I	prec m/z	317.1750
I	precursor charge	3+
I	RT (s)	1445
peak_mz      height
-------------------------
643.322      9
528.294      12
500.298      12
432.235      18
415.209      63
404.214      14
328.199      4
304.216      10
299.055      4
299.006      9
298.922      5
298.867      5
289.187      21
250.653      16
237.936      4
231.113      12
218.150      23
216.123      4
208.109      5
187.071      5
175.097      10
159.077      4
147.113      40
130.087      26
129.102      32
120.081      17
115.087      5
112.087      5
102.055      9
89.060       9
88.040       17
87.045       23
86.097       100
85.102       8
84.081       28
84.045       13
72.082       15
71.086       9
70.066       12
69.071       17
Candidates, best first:
1. EFRIDAAK, probability 0.98
Chemical formula: C42H68N12O13
Calculated monoisotopic mass: 948.5029 Da
Share of listed intensity explained: 68%
Order taken from the database: E1-I4
What each peak is: 147.113 y1 | 218.150 y2 | 289.187 y3 | 404.214 y4 | 129.102 y1-H2O | 130.087 y1-NH3 | 328.199 y6-H2O²⁺ | 415.209 b3-H2O | 208.109 b3-H2O²⁺ | 528.294 b4-H2O | 643.322 b5-H2O | 102.055 a1 | 159.077 int. DA-CO | 187.071 int. DA | 84.045 imm(E-H2O) | 84.081 imm(K-NH3) | 86.097 imm(L/I) | 88.040 imm(D) | 112.087 imm(R-NH3) | 120.081 imm(F)

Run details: The sample comes from Cupriavidus necator H16. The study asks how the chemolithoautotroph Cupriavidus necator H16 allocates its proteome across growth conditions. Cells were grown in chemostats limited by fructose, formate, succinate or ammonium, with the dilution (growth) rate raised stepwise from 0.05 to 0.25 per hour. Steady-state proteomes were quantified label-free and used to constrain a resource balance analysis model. Experimental condition: strain: H16 (DSM 428); genome: GCA_000009285.2; material: whole cells; setting: chemostat steady state; medium: minimal medium, ammonium limitation (fructose carbon source); dilution rate: 0.25 per hour. The proteins had been digested by trypsin. Spectra from Q Exactive HF, fragmentation method HCD.